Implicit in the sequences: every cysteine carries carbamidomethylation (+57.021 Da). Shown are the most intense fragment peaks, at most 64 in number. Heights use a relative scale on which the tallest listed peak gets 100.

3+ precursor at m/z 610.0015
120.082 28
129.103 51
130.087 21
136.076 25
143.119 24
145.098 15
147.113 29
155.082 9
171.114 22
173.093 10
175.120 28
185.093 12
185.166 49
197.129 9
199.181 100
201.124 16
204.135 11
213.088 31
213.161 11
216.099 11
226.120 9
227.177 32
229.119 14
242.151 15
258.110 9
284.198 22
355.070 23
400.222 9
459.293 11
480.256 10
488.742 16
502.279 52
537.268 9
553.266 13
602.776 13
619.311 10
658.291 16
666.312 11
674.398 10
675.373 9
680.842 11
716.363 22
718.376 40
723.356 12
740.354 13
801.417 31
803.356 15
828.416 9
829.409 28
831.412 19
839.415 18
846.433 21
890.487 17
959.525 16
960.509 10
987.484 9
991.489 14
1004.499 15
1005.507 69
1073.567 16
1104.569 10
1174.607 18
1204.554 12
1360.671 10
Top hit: LIGLAGETNIQGEEQKK
Conf.: secure, 99%
Formula: C78H134N22O28
Calculated mass: 1826.9738 Da
Precursor error: +4.9 ppm
Explained intensity: 40%
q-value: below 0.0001
Observed mass: 1826.983 Da
Peaks accounted for:
120.082 28 n/a
129.103 51 y1-H2O
130.087 21 y1-NH3
136.076 25 n/a
143.119 24 n/a
145.098 15 n/a
147.113 29 y1
155.082 9 n/a
171.114 22 n/a
173.093 10 n/a
175.120 28 n/a
185.093 12 n/a
185.166 49 n/a
197.129 9 n/a
199.181 100 a2
201.124 16 n/a
204.135 11 n/a
213.088 31 n/a
213.161 11 n/a
216.099 11 n/a
226.120 9 n/a
227.177 32 b2
229.119 14 n/a
242.151 15 int(GLA)
258.110 9 int(AGE)
284.198 22 b3
355.070 23 n/a
400.222 9 n/a
459.293 11 n/a
480.256 10 y8²⁺
488.742 16 n/a
502.279 52 n/a
537.268 9 n/a
553.266 13 n/a
602.776 13 n/a
619.311 10 n/a
658.291 16 n/a
666.312 11 n/a
674.398 10 n/a
675.373 9 n/a
680.842 11 y12²⁺
716.363 22 y13²⁺
718.376 40 y6
723.356 12 n/a
740.354 13 n/a
801.417 31 y15²⁺
803.356 15 n/a
828.416 9 y7-H2O
829.409 28 y7-NH3
831.412 19 n/a
839.415 18 n/a
846.433 21 y7
890.487 17 n/a
959.525 16 y8
960.509 10 n/a
987.484 9 n/a
991.489 14 n/a
1004.499 15 n/a
1005.507 69 n/a
1073.567 16 y9
1104.569 10 n/a
1174.607 18 y10
1204.554 12 n/a
1360.671 10 y12

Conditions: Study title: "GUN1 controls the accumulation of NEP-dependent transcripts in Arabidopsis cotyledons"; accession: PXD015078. Source organism: Arabidopsis thaliana. Sample conditions: strain: Col-0; genotype: wild type; material: seedlings (cotyledons); treatment: none (no lincomycin); time: 6 days after sowing; extract: soluble protein fraction. The peptides come from proteins digested with trypsin. Analysis was carried out on Q Exactive.